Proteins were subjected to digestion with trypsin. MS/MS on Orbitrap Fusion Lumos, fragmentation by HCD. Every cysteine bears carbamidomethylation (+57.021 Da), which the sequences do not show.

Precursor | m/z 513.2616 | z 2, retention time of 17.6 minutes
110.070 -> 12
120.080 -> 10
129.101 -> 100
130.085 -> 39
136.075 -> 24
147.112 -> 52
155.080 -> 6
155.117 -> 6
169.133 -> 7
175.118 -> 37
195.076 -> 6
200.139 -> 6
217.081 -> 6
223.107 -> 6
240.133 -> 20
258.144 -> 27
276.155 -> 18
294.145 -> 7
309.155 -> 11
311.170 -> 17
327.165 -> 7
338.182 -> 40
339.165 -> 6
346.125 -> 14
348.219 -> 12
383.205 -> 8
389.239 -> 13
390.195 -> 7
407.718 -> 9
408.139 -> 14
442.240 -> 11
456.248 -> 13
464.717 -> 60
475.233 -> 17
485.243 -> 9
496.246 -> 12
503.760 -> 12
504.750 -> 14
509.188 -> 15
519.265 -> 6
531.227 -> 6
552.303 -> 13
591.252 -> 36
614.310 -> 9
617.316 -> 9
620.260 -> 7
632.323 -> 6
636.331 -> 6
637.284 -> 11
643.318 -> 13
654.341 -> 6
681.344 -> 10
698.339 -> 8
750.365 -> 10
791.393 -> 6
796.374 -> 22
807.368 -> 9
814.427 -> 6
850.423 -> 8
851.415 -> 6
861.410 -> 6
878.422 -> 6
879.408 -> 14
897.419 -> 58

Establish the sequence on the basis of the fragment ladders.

Taking the precursor at m/z 513.2616 with its charge of 2+, we get a neutral mass of 1024.509 Da.

We read the y series from the C-terminus, starting from water plus a proton (19.018):
y1 147.112: +128.094 = K
y2 276.155: +129.043 = E
y3 389.239: +113.084 = L/I
y4 552.303: +163.064 = Y
y5 681.344: +129.041 = E
y6 796.374: +115.030 = D
y7 897.419: +101.045 = T
Subtracting the last y ion from MH+: 128.10 = K

From the N-terminus, the b series, with one proton (1.007) as its origin:
b(n) 637.284: +636.277 = unidentified residues
b(n) 750.365: +113.081 = L/I
b(n) 879.408: +129.043 = E
The gap from the last b ion to the whole peptide (MH+, less water) is 128.10, which corresponds to K

Matched to KTDEYLEK, 1024.508 Da calc. Caveat: nothing in these steps tells L from I.

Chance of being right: 0.99
Assigned peaks: 147.112 y1; 276.155 y2; 389.239 y3; 552.303 y4; 681.344 y5; 796.374 y6; 897.419 y7; 637.284 b5; 750.365 b6; 879.408 b7; 129.101 y1-H2O; 130.085 y1-NH3; 258.144 y2-H2O; 327.165 b3-H2O; 620.260 b5-NH3; 851.415 a7; 504.750 p-NH3++; 346.125 TDE internal; 408.139 DEY internal; 509.188 TDEY internal; 136.075 imm Y